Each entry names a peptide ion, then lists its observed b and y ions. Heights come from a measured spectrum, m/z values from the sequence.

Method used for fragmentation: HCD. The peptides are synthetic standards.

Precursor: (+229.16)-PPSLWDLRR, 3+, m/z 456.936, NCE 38
(166.11, 20)(y2++) (175.12, 539)(y1) (222.66, 999)(y3++) (280.17, 30)(y4++) (327.22, 60)(b1) (331.22, 20)(y2) (373.21, 40)(y5++) (429.75, 20)(y6++) (444.30, 70)(y3) (473.27, 10)(y7++)
(511.31, 350)(b3) (521.79, 100)(y8++) (559.33, 40)(y4) (624.39, 200)(b4) (745.41, 20)(y5) (810.47, 20)(b5) (925.50, 160)(b6) (1042.58, 40)(y8)

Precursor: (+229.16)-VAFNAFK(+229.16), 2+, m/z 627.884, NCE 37
(329.24, 999)(b1) (376.28, 609)(y1) (400.28, 729)(b2) (523.34, 440)(y2) (547.34, 350)(b3) (594.38, 370)(y3) (661.39, 440)(b4) (708.42, 400)(y4) (732.42, 350)(b5) (855.49, 350)(y5)
(879.49, 170)(b6) (926.53, 669)(y6)

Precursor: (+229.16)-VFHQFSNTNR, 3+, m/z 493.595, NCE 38
(175.12, 180)(y1) (289.16, 50)(y2) (307.19, 130)(b3++) (329.24, 519)(b1) (371.22, 260)(b4++) (390.21, 70)(y3) (444.75, 60)(b5++) (476.31, 999)(b2) (504.25, 120)(y4) (591.28, 470)(y5)
(613.37, 380)(b3) (738.35, 430)(y6) (741.42, 30)(b4) (866.41, 110)(y7)

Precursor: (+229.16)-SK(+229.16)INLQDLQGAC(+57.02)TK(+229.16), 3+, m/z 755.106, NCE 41
(317.20, 80)(b1) (319.18, 10)(y3++) (337.73, 130)(b2++) (376.28, 340)(y1) (394.28, 110)(b3++) (451.30, 619)(b4++) (477.32, 280)(y2) (507.84, 170)(b5++) (571.87, 210)(b6++) (629.38, 999)(b7++)
(637.35, 230)(y3) (674.46, 110)(b2) (685.92, 70)(b8++) (708.39, 100)(y4) (749.95, 30)(b9++) (765.41, 320)(y5) (778.46, 20)(b10++) (787.54, 50)(b3) (893.47, 80)(y6) (901.59, 130)(b4)
(1006.56, 50)(y7) (1014.67, 40)(b5) (1121.58, 30)(y8) (1142.73, 20)(b6) (1257.76, 80)(b7)

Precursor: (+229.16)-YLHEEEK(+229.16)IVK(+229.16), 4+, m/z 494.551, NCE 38
(322.19, 400)(b3++) (376.28, 300)(y1) (386.71, 220)(b4++) (393.23, 420)(b1) (451.23, 170)(b5++) (463.26, 230)(b7+++) (473.35, 230)(y4++) (475.34, 340)(y2) (490.63, 70)(y8+++) (500.95, 70)(b8+++)
(506.32, 999)(b2) (515.76, 130)(b6++) (533.98, 20)(b9+++) (537.87, 300)(y5++) (588.43, 150)(y3) (602.39, 549)(y6++) (643.38, 160)(b3) (666.91, 639)(y7++) (694.38, 40)(b7++) (735.44, 40)(y8++)
(750.93, 10)(b8++) (772.42, 30)(b4)

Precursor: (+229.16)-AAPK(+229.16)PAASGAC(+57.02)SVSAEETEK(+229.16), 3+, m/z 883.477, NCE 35
(301.21, 639)(b1) (372.24, 749)(b2) (376.28, 709)(y1) (413.78, 460)(b4++) (462.31, 20)(b5++) (469.30, 50)(b3) (497.83, 380)(b6++) (505.32, 330)(y2) (533.34, 360)(b7++) (576.86, 280)(b8++)
(605.37, 440)(b9++) (606.37, 629)(y3) (640.89, 420)(b10++) (720.91, 549)(b11++) (735.41, 490)(y4) (764.42, 669)(b12++) (813.96, 300)(b13++) (826.56, 310)(b4) (857.47, 290)(b14++) (864.45, 440)(y5)
(892.99, 80)(b15++) (911.94, 20)(y16++) (935.49, 440)(y6) (957.51, 140)(b16++) (994.64, 80)(b6) (1022.03, 80)(b17++) (1022.52, 999)(y7) (1065.68, 80)(b7) (1072.56, 40)(b18++) (1090.57, 20)(y17++)
(1121.59, 180)(y8) (1137.08, 40)(b19++) (1139.09, 170)(y18++) (1152.71, 50)(b8) (1174.61, 80)(y19++) (1208.62, 210)(y9) (1280.77, 70)(b10) (1368.65, 140)(y10) (1439.69, 50)(y11) (1440.80, 50)(b11)
(1496.71, 90)(y12) (1527.84, 40)(b12) (1583.74, 100)(y13) (1626.90, 20)(b13) (1654.78, 50)(y14) (1713.94, 20)(b14) (1725.82, 20)(y15) (1822.87, 170)(y16)

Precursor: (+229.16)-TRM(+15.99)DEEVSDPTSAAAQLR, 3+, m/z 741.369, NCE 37
(175.12, 216)(y1) (244.16, 45)(b2++) (288.20, 34)(y2) (375.19, 136)(b4++) (416.26, 45)(y3) (439.72, 45)(b5++) (457.76, 102)(y9++) (487.30, 91)(y4) (504.24, 91)(b6++) (553.77, 57)(b7++)
(558.34, 182)(y5) (597.29, 23)(b8++) (629.37, 170)(y6) (654.80, 340)(b9++) (716.40, 375)(y7) (817.45, 216)(y8) (914.51, 999)(y9) (1029.53, 68)(y10) (1116.56, 79)(y11) (1473.72, 23)(y14)

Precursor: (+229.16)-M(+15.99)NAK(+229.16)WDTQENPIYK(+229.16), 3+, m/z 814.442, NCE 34
(375.24, 110)(y4++) (376.28, 539)(y1) (377.21, 60)(b1) (432.26, 30)(y5++) (460.28, 60)(b4++) (491.25, 20)(b2) (539.34, 819)(y2) (553.32, 40)(b5++) (562.29, 20)(b3) (610.83, 450)(b6++)
(611.34, 260)(y8++) (652.42, 160)(y3) (661.35, 70)(b7++) (725.38, 100)(b8++) (749.48, 999)(y4) (789.90, 180)(b9++) (846.92, 270)(b10++) (863.52, 270)(y5) (895.45, 30)(b11++) (940.52, 20)(y11++)
(951.99, 30)(b12++) (976.04, 30)(y12++) (992.56, 80)(y6) (1033.06, 70)(y13++) (1120.62, 40)(y7) (1220.65, 20)(b6) (1221.67, 150)(y8) (1336.69, 20)(y9)

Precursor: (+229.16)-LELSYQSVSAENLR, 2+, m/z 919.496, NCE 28
(175.12, 460)(y1) (288.20, 250)(y2) (343.25, 729)(b1) (402.25, 360)(y3) (472.30, 999)(b2) (531.29, 100)(y4) (585.38, 490)(b3) (602.33, 90)(y5) (672.41, 420)(b4) (689.36, 290)(y6)
(788.43, 170)(y7) (835.48, 240)(b5) (875.46, 410)(y8) (963.53, 320)(b6) (1003.52, 290)(y9) (1149.64, 210)(b8) (1166.58, 210)(y10) (1236.67, 100)(b9) (1253.61, 320)(y11) (1366.70, 340)(y12)
(1436.75, 100)(b11) (1495.74, 280)(y13)

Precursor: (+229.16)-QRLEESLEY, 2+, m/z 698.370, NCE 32
(182.08, 100)(y1) (311.12, 20)(y2) (358.23, 20)(b1) (378.73, 80)(b4++) (443.25, 130)(b5++) (486.77, 270)(b6++) (514.33, 40)(b2) (543.31, 270)(b7++) (607.83, 999)(b8++) (627.41, 10)(b3)
(756.46, 30)(b4) (885.50, 70)(b5) (972.53, 140)(b6) (1038.51, 30)(y8) (1085.62, 130)(b7) (1214.66, 100)(b8)

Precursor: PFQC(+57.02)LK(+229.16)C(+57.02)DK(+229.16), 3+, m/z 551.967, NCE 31
(245.13, 288)(b2) (373.19, 185)(b3) (376.28, 546)(y1) (491.30, 93)(y2) (502.28, 134)(b6++) (504.80, 453)(y4++) (561.34, 330)(y5++) (639.81, 31)(b8++) (641.36, 937)(y6++) (651.33, 288)(y3)
(705.39, 999)(y7++) (778.92, 608)(y8++)

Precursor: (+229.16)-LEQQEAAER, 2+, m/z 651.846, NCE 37
(175.12, 999)(y1) (304.16, 42)(y2) (343.25, 333)(b1) (375.20, 42)(y3) (446.24, 500)(y4) (472.30, 416)(b2) (575.28, 83)(y5) (600.36, 291)(b3) (703.34, 83)(y6) (728.41, 333)(b4)
(831.40, 333)(y7) (857.46, 541)(b5) (928.49, 375)(b6) (960.44, 458)(y8) (999.53, 291)(b7) (1128.57, 416)(b8)